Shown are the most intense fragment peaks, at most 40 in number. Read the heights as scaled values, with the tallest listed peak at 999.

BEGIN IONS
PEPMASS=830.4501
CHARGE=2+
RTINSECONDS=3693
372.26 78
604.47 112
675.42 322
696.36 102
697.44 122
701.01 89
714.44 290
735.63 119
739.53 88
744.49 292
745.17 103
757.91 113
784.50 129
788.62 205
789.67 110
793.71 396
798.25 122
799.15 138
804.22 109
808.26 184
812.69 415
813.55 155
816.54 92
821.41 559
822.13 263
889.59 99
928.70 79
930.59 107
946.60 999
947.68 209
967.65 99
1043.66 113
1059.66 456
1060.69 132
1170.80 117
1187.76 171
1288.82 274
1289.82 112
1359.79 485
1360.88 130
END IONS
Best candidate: [+57.0215]-DKATQLGTIANETIK (confidence 0.80); else D[+57.0215]KATQLGTIANETIK (confidence 0.05)
Too few site-determining ions to place the modification firmly.
Source protein: Uncharacterized protein (NWMN_1645, A0A0H3K8U0)
Assignments (best match): y_5 (604.47) | y_6 (675.42) | y_7 (788.62) | y_8 (889.59) | y_9 (946.60) | y_10 (1059.66) | y_11 (1187.76) | y_12 (1288.82) | y_13 (1359.79) | y_14++ (744.49) | b_3 (372.26) | b_6 (714.44) | b_13++ (701.01) | y_9-H2O (928.70) | y_14-H2O++ (735.63) | b_6-H2O (696.36) | b_6-NH3 (697.44) | b_9-H2O (967.65) | b_11 or y_11-NH3 (1170.80) | precursor-H2O++ (821.41) | y_7 isotope (789.67) | y_9 isotope (947.68) | y_10 isotope (1060.69) | y_12 isotope (1289.82) | y_13 isotope (1360.88)

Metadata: Sample from Staphylococcus aureus subsp. aureus str. Newman. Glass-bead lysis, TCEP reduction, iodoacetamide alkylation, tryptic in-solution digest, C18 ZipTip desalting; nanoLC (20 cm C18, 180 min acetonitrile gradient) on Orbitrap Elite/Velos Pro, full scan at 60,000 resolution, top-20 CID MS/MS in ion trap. Experimental condition: strain: Newman; material: cells; medium: chemically defined medium without methionine; treatment: methionine addition after methionine deprivation; dose: 10 mM methionine; time: 240 min after methionine addition; method: Orbitrap Elite, label-free. The protein sample was treated with trypsin for digestion. Method used for fragmentation: CID. Fragment tolerance: 0.5 m/z.